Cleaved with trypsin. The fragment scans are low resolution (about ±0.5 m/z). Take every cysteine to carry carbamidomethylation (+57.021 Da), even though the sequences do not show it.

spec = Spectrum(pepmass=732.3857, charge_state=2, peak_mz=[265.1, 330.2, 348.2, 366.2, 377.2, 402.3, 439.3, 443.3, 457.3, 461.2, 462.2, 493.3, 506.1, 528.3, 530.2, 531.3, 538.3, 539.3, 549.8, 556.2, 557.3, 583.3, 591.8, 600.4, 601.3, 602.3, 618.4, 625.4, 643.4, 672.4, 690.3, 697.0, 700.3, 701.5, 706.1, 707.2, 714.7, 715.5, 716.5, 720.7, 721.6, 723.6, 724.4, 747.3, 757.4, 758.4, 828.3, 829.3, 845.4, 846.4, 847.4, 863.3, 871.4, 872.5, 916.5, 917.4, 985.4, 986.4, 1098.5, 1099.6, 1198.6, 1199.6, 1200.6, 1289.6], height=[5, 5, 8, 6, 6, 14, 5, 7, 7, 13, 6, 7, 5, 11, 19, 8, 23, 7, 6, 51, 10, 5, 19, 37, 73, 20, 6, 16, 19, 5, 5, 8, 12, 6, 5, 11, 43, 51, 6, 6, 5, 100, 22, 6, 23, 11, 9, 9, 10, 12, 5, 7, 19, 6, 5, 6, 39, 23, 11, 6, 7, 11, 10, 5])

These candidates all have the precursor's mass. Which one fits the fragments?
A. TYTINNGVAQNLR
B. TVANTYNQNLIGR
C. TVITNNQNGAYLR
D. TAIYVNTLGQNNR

The answer is A. In terms of matched b and y ions, the counts are 17 for A, 2 for B, 2 for C and 4 for D.

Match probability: 0.99
Peaks accounted for:
265.1	b2
348.2	b3-H2O
366.2	b3
402.3	y3
461.2	b4-H2O
493.3	y9²⁺
530.2	y4
531.3	y4+i
549.8	y10²⁺
583.3	y5-H2O
600.4	y11²⁺
601.3	y5
602.3	y5+i
690.3	b6-NH3
700.3	y6
701.5	y6+i
707.2	b6
723.6	p-H2O²⁺
747.3	b7-NH3
757.4	y7
758.4	y7+i
845.4	b8-H2O
846.4	b8-NH3
847.4	b8-NH3+i
863.3	b8
871.4	y8
872.5	y8+i
916.5	b9-H2O
917.4	b9-NH3
985.4	y9
986.4	y9+i
1098.5	y10
1099.6	y10+i
1199.6	y11
1200.6	y11+i
1289.6	b12